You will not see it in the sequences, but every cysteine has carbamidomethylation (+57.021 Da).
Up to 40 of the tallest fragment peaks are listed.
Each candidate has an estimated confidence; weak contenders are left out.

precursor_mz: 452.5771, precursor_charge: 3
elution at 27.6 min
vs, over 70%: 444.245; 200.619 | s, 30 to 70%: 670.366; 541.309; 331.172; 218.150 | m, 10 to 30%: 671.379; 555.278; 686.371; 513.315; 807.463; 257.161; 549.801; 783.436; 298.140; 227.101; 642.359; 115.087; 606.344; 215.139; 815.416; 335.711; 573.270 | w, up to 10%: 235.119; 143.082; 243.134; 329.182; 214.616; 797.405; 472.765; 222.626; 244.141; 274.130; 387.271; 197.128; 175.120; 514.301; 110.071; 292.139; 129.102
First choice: SRSPLELEPEAK
Reliability: very strong
Formula: C58H98N16O21
Matched intensity: 53%
Cleavages seen: 8 of 11
Neutral mass: 1354.709 Da
Residues the ladder does not order: S1-R2, P9-E10, A11-K12
Assignments: [(218.15, "y2"), (444.25, "y4"), (222.63, "y4 2+"), (686.37, "y6"), (815.42, "y7"), (244.14, "b2"), (331.17, "b3"), (214.62, "b4 2+"), (541.31, "b5"), (783.44, "b7"), (129.10, "y1-H2O"), (329.18, "y3-H2O"), (555.28, "y5-H2O"), (797.41, "y7-H2O"), (513.32, "a5"), (215.14, "int. LE-CO"), (227.10, "int. EP"), (243.13, "int. LE"), (298.14, "int. PEA")]

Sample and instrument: Sample details: run type: standard. Peptides were fragmented with HCD. Source: synthetic peptides.